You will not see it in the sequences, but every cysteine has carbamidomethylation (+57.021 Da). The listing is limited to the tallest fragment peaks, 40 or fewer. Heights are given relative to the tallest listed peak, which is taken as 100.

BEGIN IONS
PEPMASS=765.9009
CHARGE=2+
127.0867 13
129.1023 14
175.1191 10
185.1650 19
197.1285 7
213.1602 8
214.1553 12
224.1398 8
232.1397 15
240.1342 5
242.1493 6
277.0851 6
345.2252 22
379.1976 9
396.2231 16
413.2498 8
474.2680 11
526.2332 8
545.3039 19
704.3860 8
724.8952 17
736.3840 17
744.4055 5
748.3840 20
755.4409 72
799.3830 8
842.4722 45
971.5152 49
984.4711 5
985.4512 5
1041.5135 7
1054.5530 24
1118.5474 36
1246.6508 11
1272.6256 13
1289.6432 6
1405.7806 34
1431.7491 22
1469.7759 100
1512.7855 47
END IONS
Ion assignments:
* 175.1191 = y1 +R
* 232.1397 = y2 +G
* 345.2252 = y3 +L
* 474.2680 = y4 +E
* 545.3039 = y5 +A
* 755.4409 = y7 +PL
* 842.4722 = y8 +S
* 971.5152 = y9 +E
* 1118.5474 = y10 +M[Oxidation]
* 1289.6432 = y11 +K[Carbamyl]
* 242.1493 = b2 +QL
* 413.2498 = b3 +K[Carbamyl]
* 1054.5530 = y10-CH4SO
* 1272.6256 = y11-NH3
* 224.1398 = b2-H2O
* 396.2231 = b3-NH3
* 214.1553 = a2
* 277.0851 = M[Oxidation]E internal
Ranking:
1) QLK[Carbamyl]M[Oxidation]ESPLAELGR (0.90)
PTMs: carbamylation on K3 and oxidation on M4 | Precursor error: +0.0 ppm | Matched intensity: 49% | Bond coverage: 10 of 12 | Order taken from the database: Q1-L2, P7-L8

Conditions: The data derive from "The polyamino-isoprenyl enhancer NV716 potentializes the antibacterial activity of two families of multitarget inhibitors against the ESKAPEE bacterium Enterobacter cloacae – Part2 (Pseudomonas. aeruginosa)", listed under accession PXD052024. Sample source (organism): Pseudomonas aeruginosa BWHPSA046. Recorded for this sample: strain: PAO1; material: total cell lysate; extract: streptavidin enrichment of desthiobiotin-clicked proteins. The enzyme used for digestion was trypsin. Measurements were performed with Q Exactive Plus as the instrument. Where isotope peaks gave a fragment's charge, it was converted to its singly charged m/z.